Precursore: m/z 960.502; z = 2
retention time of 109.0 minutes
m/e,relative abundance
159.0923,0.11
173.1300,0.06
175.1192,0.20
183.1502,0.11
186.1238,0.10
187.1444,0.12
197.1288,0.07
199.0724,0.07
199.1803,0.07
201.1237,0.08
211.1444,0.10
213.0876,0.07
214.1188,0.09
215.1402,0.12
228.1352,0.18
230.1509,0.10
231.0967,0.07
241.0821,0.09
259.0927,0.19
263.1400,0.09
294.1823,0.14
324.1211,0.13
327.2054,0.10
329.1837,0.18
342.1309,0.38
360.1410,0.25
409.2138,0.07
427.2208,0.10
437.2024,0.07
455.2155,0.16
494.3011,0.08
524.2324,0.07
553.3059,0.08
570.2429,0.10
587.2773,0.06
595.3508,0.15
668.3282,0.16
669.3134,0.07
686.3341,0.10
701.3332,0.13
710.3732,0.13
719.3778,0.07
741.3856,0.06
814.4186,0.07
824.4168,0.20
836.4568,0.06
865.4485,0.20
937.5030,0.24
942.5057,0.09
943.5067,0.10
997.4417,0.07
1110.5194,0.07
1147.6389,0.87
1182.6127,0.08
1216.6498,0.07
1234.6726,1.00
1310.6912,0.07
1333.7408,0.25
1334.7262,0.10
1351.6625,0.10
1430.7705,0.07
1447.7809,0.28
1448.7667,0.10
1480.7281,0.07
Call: EETLNVSPILNDTSIFK
P(correct): 0.99
Formula: C85H138N20O30
Calculated monoisotopic mass: 1918.9888 Da
Matched intensity: 68%
Bond coverage: 12 of 16
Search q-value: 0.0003
Taxon: Bombyx mori
Observed mass: 1918.989 Da
Residues the ladder does not order: P8-I9, S14-I15, F16-K17
What each peak is:
  294.1823 y2+
  494.3011 y4+
  595.3508 y5+
  710.3732 y6+
  824.4168 y7+
  937.5030 y8+
  1147.6389 y10+
  1234.6726 y11+
  1333.7408 y12+
  1447.7809 y13+
  259.0927 b2+
  360.1410 b3+
  686.3341 b6+
  241.0821 b2-H2O+
  342.1309 b3-H2O+
  455.2155 b4-H2O+
  570.2429 b5-NH3+
  668.3282 b6-H2O+
  669.3134 b6-NH3+
  231.0967 a2+
  173.1300 internal SI-CO
  183.1502 internal PI-CO
  186.1238 internal NV-CO
  187.1444 internal TL-CO
  197.1288 internal TL-H2O
  201.1237 internal SI
  211.1444 internal PI
  214.1188 internal NV
  215.1402 internal TL
  228.1352 internal LN
  327.2054 internal LNV
  329.1837 internal TLN

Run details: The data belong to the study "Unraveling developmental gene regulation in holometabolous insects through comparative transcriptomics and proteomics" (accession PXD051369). The material is from Bombyx mori. Sample details: material: whole animal; time: pupa, day 3 post-pupation; stage: pupa. Cleaved with trypsin. Mass spectrometer Orbitrap Exploris 480, fragmentation HCD.